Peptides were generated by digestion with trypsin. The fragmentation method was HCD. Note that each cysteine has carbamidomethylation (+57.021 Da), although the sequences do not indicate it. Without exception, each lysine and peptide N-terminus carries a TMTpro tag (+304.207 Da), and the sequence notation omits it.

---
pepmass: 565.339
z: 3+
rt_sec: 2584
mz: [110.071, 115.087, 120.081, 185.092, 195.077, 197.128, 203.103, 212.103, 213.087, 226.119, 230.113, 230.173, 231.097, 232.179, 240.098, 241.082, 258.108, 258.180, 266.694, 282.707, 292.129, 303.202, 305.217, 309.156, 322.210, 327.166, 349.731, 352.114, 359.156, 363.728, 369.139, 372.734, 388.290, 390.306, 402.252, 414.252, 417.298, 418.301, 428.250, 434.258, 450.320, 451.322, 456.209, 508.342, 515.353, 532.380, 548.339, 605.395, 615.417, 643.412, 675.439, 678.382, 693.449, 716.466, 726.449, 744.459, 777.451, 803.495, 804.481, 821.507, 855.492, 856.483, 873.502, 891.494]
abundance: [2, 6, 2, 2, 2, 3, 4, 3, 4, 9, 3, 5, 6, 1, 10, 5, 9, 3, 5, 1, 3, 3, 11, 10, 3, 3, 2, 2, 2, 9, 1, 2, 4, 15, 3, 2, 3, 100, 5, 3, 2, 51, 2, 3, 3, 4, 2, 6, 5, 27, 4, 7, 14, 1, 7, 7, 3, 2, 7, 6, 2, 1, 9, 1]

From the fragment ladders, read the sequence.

With m/z 565.339 and charge 3+, the precursor has a neutral mass of 1692.995 Da.

The y-ion series, read from the C-terminus, with a start of 19.018 (water plus a proton):
y1 451.322: +432.304 = K(+304.21)
y3 693.449: +242.127 = a gap that fits E + L/I (order open)
y4 821.507: +128.058 = Q
Going from the last y ion to the whole peptide (MH+): 872.50 = an unresolved gap

The b series goes from the N-terminus, and its starting value is a proton (1.007):
b1 418.301: +417.294 = L/I with the terminal +304.21
b2 515.353: +97.052 = P
b3 643.412: +128.059 = Q
b4 744.459: +101.047 = T
b5 873.502: +129.043 = E

Sequence with mass gaps: LPQTEQ<gap 242.127>K. Read L as L or I.

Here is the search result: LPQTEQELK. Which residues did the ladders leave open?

- EL: calculated 242.127, observed 242.127
Calculated mass 1692.991 Da; observed 1692.995 Da.

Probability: 0.99
Fragment assignments:
- 418.301: b1
- 451.322: y1
- 643.412: b3
- 390.306: a1
- 693.449: y3
- 305.217: intact tag
- 240.098: int(EQ-H2O)
- 309.156: int(PQT-H2O)
- 873.502: b5
- 226.119: int(PQ)
- 258.108: int(EQ)
- 744.459: b4
- 726.449: b4-H2O
- 804.481: y4-NH3
- 231.097: int(TE)
- 821.507: y4
- 615.417: a3
- 675.439: y3-H2O
- 203.103: int(TE-CO)
- 213.087: int(TE-H2O)
- 402.252: y4-H2O++
- 230.113: int(QT)
- 212.103: int(QT-H2O)
- 515.353: b2
- 327.166: int(PQT)
- 359.156: int(QTE)
- 803.495: y4-H2O
- 456.209: int(PQTE)
- 855.492: b5-H2O
- 282.707: y2++
- 716.466: a4
- 856.483: b5-NH3